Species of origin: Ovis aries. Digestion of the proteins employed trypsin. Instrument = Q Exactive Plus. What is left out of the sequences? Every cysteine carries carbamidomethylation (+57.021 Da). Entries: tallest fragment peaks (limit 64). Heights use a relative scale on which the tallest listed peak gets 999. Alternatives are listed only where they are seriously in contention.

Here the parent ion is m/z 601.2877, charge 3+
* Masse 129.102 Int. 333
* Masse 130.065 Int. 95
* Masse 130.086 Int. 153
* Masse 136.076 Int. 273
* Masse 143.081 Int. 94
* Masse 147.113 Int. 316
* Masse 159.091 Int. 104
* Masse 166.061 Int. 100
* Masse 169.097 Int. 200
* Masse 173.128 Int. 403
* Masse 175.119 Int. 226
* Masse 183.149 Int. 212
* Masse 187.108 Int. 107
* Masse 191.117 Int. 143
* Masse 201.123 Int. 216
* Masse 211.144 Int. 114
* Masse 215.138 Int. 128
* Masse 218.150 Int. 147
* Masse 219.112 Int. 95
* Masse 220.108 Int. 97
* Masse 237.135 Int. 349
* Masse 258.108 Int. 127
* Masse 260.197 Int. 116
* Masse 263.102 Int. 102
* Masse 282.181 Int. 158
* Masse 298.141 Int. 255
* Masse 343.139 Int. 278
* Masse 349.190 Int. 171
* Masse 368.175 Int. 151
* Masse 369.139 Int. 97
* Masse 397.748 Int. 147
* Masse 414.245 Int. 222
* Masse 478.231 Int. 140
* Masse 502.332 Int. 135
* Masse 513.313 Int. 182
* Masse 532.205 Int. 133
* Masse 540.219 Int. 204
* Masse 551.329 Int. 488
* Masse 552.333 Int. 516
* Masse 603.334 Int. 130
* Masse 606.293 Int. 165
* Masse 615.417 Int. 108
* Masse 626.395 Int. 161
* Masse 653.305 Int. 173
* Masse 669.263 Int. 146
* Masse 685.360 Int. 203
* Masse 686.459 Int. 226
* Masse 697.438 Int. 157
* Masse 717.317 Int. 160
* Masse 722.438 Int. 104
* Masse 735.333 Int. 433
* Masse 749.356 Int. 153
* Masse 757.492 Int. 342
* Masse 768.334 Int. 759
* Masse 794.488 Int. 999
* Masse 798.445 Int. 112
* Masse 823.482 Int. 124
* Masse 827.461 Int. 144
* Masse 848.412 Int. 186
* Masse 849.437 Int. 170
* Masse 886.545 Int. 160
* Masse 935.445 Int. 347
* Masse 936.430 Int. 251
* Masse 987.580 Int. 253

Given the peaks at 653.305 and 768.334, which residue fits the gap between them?
The observed gap, 115.029, agrees with the residue mass of aspartate (D), 115.027.

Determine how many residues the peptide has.
It contains 16 residues.

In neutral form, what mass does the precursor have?
1800.841 Da, where the mass equals 3 times (m/z − 1.00728).

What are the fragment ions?
129.102 (y1-H2O), 130.086 (y1-NH3), 147.113 (y1), 201.123 (y2-NH3), 218.150 (y2), 237.135 (b2), 349.190 (y3), 368.175 (b3), 478.231 (y4), 540.219 (b5), 606.293 (y5), 653.305 (b6), 717.317 (y6-H2O), 735.333 (y6), 768.334 (b7), 848.412 (y7), 935.445 (y8), 936.430 (b9-H2O)

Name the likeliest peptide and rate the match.
VHMGDLDVSLEQEMAK
Confidence in the match: 99%

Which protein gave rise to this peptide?
Acyl-CoA synthetase short chain family member 1 (ACSS1, A0AC11B6U5), residues 244 to 259; it is shared, with other genes numbering 2.

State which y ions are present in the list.
y1, y2, y3, y4, y5, y6, y7 and y8.

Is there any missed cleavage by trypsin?
No.

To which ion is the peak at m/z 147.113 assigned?
The peak at m/z 147.113 is the ion y1, which here means the last residue (K), charge 1+.